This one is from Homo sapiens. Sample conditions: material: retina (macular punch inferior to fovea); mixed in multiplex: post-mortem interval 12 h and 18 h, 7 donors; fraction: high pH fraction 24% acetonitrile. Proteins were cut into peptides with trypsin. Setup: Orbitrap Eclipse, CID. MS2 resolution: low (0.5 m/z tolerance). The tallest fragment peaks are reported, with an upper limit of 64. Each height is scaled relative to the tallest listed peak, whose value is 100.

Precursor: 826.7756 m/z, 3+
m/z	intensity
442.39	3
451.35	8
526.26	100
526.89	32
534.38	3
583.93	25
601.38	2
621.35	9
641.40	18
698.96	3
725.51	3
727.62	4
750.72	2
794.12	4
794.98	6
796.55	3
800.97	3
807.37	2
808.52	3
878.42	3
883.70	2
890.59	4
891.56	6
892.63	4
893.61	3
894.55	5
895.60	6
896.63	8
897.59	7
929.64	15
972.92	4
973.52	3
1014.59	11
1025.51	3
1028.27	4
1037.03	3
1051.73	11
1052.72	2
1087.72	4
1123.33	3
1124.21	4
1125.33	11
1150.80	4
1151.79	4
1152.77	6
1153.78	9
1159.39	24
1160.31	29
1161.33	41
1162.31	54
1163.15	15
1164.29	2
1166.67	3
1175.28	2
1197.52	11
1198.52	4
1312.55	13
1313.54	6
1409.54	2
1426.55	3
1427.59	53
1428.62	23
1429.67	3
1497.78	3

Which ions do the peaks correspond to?
451.35 = y1 +K[TMTpro], 883.70 = y2 +K[TMTpro], 442.39 = y2++, 1051.73 = y4 +PA, 526.26 = y4++, 1166.67 = y5 +D, 583.93 = y5++, 641.40 = y6++ +D, 698.96 = y7++ +D, 727.62 = y8++ +G, 800.97 = y9++ +F, 929.64 = y11++ +PC[Carbamidomethyl], 972.92 = y12++ +S, 1037.03 = y13++ +Q, 534.38 = b2 +[TMTpro]-TQ, 621.35 = b3 +S, 878.42 = b5 +PC[Carbamidomethyl], 1025.51 = b6 +F, 1197.52 = b8 +GD, 1312.55 = b9 +D, 1427.59 = b10 +D, 1014.59 = b13++ +PAK[TMTpro], 1409.54 = b10-H2O, 1052.72 = y4 isotope, 1198.52 = b8 isotope, 1313.54 = b9 isotope, 1428.62 = b10 isotope

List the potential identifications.
[TMTpro]-TQSPC[Carbamidomethyl]FGDDDPAK[TMTpro]K[TMTpro] [99%]

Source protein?
Secernin-1 (SCRN1, Q12765), residues 320 to 333.

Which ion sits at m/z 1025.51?
That peak, m/z 1025.51, is b6: the first 6 residues (TQSPCF), charge 1+.

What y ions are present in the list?
y1, y2, y4, y5, y6, y7, y8, y9, y11, y12 and y13.